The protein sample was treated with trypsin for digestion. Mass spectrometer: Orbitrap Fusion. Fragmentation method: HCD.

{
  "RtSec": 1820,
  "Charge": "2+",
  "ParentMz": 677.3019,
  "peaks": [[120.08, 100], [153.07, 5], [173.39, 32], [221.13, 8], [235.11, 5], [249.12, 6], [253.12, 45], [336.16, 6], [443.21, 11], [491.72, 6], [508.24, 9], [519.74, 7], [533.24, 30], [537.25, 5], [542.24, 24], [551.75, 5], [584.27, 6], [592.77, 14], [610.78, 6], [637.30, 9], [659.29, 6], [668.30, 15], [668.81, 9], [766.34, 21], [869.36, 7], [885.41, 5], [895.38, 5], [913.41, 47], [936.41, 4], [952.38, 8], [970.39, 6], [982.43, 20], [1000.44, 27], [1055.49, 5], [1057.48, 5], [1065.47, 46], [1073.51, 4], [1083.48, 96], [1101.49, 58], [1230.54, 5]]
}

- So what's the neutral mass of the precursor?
  By the relation M = (m/z − 1.00728) × 2, M is 1352.589 Da.

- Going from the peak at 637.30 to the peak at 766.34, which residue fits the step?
  The separation is 129.04, consistent with glutamate (E) at residue mass 129.04.

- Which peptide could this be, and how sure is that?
  LGEAHEEFSTFS [99%]

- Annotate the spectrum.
  253.12 y2+; 637.30 b6+; 766.34 b7+; 913.41 b8+; 1000.44 b9+; 1101.49 b10+; 235.11 y2-H2O+; 336.16 y3-H2O+; 982.43 b9-H2O+; 491.72 b9-H2O++; 1083.48 b10-H2O+; 542.24 b10-H2O++; 1230.54 b11-H2O+; 885.41 a8+; 668.30 p-H2O++; 221.13 internal-TF-CO; 249.12 internal-TF; 120.08 immonium F

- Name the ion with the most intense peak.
  The signal at m/z 120.08 is annotated immonium F: the immonium ion of phenylalanine.

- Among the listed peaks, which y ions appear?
  y2.

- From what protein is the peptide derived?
  Uncharacterized protein (FEAC_07730, A0A0D8FWN4), residues 313 to 324.